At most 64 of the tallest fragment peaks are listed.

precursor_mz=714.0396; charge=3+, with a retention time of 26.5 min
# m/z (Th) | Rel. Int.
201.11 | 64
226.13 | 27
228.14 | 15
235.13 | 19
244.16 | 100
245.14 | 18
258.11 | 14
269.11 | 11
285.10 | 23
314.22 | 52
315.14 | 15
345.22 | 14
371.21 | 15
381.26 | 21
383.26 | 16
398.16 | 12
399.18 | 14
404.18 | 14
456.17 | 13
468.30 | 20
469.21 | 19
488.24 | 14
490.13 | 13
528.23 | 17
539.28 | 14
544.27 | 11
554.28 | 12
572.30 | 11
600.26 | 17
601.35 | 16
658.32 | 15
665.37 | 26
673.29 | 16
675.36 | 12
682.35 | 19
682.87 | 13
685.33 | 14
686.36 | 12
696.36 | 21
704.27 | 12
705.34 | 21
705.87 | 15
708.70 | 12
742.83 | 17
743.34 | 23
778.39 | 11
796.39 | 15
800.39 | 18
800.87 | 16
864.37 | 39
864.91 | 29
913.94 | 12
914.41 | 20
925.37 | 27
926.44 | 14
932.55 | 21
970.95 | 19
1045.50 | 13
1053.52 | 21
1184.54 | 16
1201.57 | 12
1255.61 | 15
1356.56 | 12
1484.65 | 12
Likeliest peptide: SILVKDTQAMKEMHFHPK - almost certain, 99%
Mods: none
Molecular formula: C95H154N26O26S2
Calculated mass: 2139.0969 Da
Mass error: +0.0 ppm
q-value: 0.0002
Protein: Pyruvate carboxylase, mitochondrial (PC, P11498)
Residues: 1086-1103
Protein's organism: Homo sapiens
Order taken from the database: T7-Q8, P17-K18
Peak labels: 201.11 [b2+], 226.13 [y2-H2O+], 244.16 [y2+], 314.22 [b3+], 381.26 [y3+], 528.23 [y4+], 544.27 [b10++], 665.37 [y5+], 685.33 [y17+++], 743.34 [y12++], 778.39 [y6-H2O+], 796.39 [y6+], 800.39 [y13++], 864.37 [y14++], 914.41 [y15++], 925.37 [y7+], 926.44 [y7+ 13C], 970.95 [y16++], 1053.52 [y8+], 1184.54 [y9+], 1255.61 [y10+], 1484.65 [y12+]

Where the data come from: Sample source (organism): Homo sapiens. Experimental condition: strain: HEK293A; material: cells; genotype: co-transfected NTD-RRP1B and CTD-PP1g split TurboID; treatment: biotin labeling; time: 4 h biotin labeling; extract: streptavidin affinity purification, on-bead digestion. Digested with trypsin. The fragmentation method was HCD, and the measurements were made on LTQ Orbitrap. Expect fragment mass errors of up to 0.5 m/z.